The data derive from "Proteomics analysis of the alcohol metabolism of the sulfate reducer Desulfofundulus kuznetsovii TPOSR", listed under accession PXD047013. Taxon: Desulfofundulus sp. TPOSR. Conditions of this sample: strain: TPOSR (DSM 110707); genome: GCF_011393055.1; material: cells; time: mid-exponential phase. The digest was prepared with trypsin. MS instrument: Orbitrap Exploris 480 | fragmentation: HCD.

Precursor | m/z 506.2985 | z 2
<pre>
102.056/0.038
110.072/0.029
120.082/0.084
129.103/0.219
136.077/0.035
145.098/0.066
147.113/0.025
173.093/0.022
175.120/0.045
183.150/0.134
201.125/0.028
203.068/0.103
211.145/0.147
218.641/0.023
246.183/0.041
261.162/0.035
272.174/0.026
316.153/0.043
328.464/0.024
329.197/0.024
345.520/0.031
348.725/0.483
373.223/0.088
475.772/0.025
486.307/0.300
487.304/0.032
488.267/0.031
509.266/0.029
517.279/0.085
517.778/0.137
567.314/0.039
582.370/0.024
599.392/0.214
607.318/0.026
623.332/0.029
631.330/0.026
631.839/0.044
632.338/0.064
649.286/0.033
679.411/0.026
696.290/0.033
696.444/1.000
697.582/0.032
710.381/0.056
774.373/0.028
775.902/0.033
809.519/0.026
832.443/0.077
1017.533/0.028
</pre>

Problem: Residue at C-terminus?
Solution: Arginine (R)

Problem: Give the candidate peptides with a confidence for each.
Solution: SDIPLITPR, probability 0.99

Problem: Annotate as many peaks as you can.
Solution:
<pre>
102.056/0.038 [unknown]
110.072/0.029 [unknown]
120.082/0.084 [unknown]
129.103/0.219 [unknown]
136.077/0.035 [unknown]
145.098/0.066 [unknown]
147.113/0.025 [unknown]
173.093/0.022 [unknown]
175.120/0.045 [y1]
183.150/0.134 [internal IP-CO]
201.125/0.028 [unknown]
203.068/0.103 [b2]
211.145/0.147 [internal IP]
218.641/0.023 [unknown]
246.183/0.041 [unknown]
261.162/0.035 [unknown]
272.174/0.026 [y2]
316.153/0.043 [b3]
328.464/0.024 [unknown]
329.197/0.024 [unknown]
345.520/0.031 [unknown]
348.725/0.483 [y6²⁺]
373.223/0.088 [y3]
475.772/0.025 [unknown]
486.307/0.300 [y4]
487.304/0.032 [unknown]
488.267/0.031 [unknown]
509.266/0.029 [unknown]
517.279/0.085 [unknown]
517.778/0.137 [unknown]
567.314/0.039 [unknown]
582.370/0.024 [y5-NH3]
599.392/0.214 [y5]
607.318/0.026 [unknown]
623.332/0.029 [unknown]
631.330/0.026 [unknown]
631.839/0.044 [unknown]
632.338/0.064 [unknown]
649.286/0.033 [unknown]
679.411/0.026 [unknown]
696.290/0.033 [unknown]
696.444/1.000 [y6]
697.582/0.032 [unknown]
710.381/0.056 [unknown]
774.373/0.028 [unknown]
775.902/0.033 [unknown]
809.519/0.026 [unknown]
832.443/0.077 [unknown]
1017.533/0.028 [unknown]
</pre>

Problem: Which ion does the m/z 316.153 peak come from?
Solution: You are looking at b3 at m/z 316.153, which corresponds to the first 3 residues (SDI), charge 1+.

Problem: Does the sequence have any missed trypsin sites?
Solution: No missed cleavages.

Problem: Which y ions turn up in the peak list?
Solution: y1, y2, y3, y4, y5 and y6.